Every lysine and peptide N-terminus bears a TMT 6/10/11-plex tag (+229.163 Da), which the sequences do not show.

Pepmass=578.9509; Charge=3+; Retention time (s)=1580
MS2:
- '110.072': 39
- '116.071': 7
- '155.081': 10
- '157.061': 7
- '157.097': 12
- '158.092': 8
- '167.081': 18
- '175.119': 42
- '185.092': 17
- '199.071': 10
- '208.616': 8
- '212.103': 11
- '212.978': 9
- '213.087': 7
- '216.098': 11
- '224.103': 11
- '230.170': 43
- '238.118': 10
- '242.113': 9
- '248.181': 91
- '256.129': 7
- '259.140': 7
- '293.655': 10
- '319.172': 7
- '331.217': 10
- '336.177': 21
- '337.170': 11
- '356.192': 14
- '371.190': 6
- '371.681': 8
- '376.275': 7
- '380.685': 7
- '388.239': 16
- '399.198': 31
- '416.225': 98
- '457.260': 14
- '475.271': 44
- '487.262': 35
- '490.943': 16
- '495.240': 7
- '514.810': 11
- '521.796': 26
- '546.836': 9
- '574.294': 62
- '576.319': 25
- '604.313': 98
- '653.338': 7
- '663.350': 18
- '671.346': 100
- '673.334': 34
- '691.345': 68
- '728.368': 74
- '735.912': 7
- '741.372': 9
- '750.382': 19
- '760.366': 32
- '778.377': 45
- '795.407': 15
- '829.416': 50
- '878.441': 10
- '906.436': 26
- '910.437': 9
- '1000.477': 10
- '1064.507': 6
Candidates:
- TGSESSQTGPSAPSGR [99%]
Elemental formula: C66[13C]4H116N21[15N]O29 | Explained intensity: 76% | Species: Equus caballus | Stretches of unproven order: S14-G15
Assigned peaks: [(155.081, "int GP"), (157.097, "int PS-CO"), (158.092, "y1-NH3"), (167.081, "int PS-H2O"), (175.119, "y1"), (185.092, "int PS"), (208.616, "y4 2+"), (216.098, "int SQ"), (224.103, "int GPS-H2O"), (230.170, "intact tag"), (238.118, "int TGP-H2O"), (242.113, "int GPS"), (256.129, "int TGP"), (319.172, "y3"), (331.217, "b1"), (336.177, "y7 2+"), (388.239, "b2"), (399.198, "y4-NH3"), (416.225, "y4"), (457.260, "b3-H2O"), (475.271, "b3"), (487.262, "y5"), (574.294, "y6"), (576.319, "a4"), (604.313, "b4"), (653.338, "y7-H2O"), (663.350, "a5"), (671.346, "y7"), (673.334, "b5-H2O"), (691.345, "b5"), (728.368, "y8"), (750.382, "a6"), (760.366, "b6-H2O"), (778.377, "b6"), (829.416, "y9"), (878.441, "a7"), (906.436, "b7"), (1064.507, "b9")]

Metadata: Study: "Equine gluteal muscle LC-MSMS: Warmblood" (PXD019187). Sample source (organism): Equus caballus. Sample conditions: strain: Warmblood; material: gluteus medius muscle; mixed groups: myofibrillar myopathy and control horses in one TMT10 set; extract: RIPA buffer protein extract, tryptic peptides. Cleaved with trypsin. Data acquired on Q Exactive HF.